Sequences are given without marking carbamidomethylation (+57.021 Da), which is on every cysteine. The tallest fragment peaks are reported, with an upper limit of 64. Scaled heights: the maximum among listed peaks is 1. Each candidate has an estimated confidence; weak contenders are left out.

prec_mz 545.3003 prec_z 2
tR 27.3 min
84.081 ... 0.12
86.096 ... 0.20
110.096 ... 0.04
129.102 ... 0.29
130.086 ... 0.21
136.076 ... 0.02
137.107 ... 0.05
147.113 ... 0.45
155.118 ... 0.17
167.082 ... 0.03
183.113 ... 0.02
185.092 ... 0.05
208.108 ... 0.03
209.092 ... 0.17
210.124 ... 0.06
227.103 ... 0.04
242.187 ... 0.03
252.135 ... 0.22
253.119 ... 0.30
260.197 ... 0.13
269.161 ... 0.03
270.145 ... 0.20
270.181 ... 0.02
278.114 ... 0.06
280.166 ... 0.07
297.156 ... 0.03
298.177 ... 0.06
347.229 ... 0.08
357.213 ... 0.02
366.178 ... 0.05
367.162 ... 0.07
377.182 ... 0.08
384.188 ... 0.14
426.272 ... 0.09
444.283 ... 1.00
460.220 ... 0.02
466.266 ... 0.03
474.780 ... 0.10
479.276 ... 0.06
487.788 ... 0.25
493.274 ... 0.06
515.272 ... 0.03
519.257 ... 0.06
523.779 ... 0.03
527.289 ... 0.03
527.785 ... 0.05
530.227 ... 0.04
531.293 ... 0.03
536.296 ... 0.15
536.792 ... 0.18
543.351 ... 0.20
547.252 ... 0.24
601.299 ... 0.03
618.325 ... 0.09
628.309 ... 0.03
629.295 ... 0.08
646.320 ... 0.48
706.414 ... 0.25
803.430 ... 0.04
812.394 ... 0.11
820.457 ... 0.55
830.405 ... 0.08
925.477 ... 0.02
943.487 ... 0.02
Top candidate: (+26)-KDNVLEFAK
Est. probability: 0.90
Modified residues: an acetaldehyde adduct on the N-terminus
Explained intensity: 46%
Backbone bonds with an ion: 4 of 8
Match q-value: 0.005
Species: Prevotella intermedia
Neutral mass: 1088.586 Da
Residues whose order the peaks leave open: V4-A8
Annotation: y7 = 820.457, y1 = 147.113, b2-NH3 = 253.119, y1-H2O = 129.102, y6 = 706.414, b2-H2O = 252.135, y1-NH3 = 130.086, b2 = 270.145, L/I immonium = 86.096, parent-NH3++ = 536.792, b1 = 155.118, parent-H2O++ = 536.296, b3 = 384.188, K-NH3 immonium = 84.081, b3-NH3 = 367.162, b3-H2O = 366.178, y7-NH3 = 803.430, b8-H2O = 925.477, b8 = 943.487

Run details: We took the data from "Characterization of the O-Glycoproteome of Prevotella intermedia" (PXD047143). Sample source (organism): Prevotella intermedia ATCC 25611 = DSM 20706. Sample details: strain: ATCC 25611. Proteins were proteolysed with trypsin. The peptides were measured on Orbitrap Fusion Lumos.